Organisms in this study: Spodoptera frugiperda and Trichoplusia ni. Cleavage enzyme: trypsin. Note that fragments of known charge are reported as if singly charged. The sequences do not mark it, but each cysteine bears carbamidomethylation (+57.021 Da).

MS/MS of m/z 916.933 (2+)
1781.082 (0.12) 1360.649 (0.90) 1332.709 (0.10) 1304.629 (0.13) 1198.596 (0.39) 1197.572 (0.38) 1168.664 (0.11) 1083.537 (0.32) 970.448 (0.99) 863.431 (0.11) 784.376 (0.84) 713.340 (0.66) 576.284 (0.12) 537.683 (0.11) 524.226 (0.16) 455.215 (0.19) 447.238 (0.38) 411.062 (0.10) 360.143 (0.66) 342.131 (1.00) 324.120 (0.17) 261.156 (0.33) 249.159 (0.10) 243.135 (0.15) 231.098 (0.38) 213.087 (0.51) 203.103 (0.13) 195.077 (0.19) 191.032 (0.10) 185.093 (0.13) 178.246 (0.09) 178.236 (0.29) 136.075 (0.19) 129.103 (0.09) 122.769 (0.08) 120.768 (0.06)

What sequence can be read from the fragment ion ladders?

The neutral mass of the precursor (m/z 916.933, 2+) is 1831.851 Da.

The y ladder begins at 19.018 (water plus a proton) and is read from the C-terminus:
y2 261.156: +242.138 = a gap (could be E + L/I, or K + N, in either order)
y3 447.238: +186.082 = W
y4 576.284: +129.046 = E
y5 713.340: +137.056 = H
y6 784.376: +71.036 = A
y7 970.448: +186.072 = W
y8 1083.537: +113.089 = L/I
y9 1197.572: +114.035 = N
y10 1360.649: +163.077 = Y
Last y ion to whole peptide (MH+): 472.21 = a gap, left open

From a start of one proton (1.007), the b ions read from the N-terminal end:
b2 231.098: +230.091 = a gap (could be E + T, or M + V, in either order)
b3 360.143: +129.045 = E
b? 863.431: +503.288 = a gap, left open

Joining the ladders at b 360.143 and y 1360.649: 113.07 = L/I

From these steps alone: [230.091]ELYNLWAHEW[242.138]. Read L as L or I.

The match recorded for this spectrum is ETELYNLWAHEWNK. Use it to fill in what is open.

230.091 = ET (calculated 230.090)
242.138 = NK (calculated 242.138)
Total: 1831.853 Da calculated, 1831.851 Da from the precursor.

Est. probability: 99%
Peak labels: 261.156 = y2, 447.238 = y3, 576.284 = y4, 713.340 = y5, 784.376 = y6, 970.448 = y7, 1083.537 = y8, 1197.572 = y9, 1360.649 = y10, 231.098 = b2, 360.143 = b3, 863.431 = b7, 129.103 = y1-18, 213.087 = b2-18, 342.131 = b3-18, 455.215 = b4-18, 203.103 = a2, 243.135 = EL internal, 524.226 = WAHE internal, 136.075 = imm. Y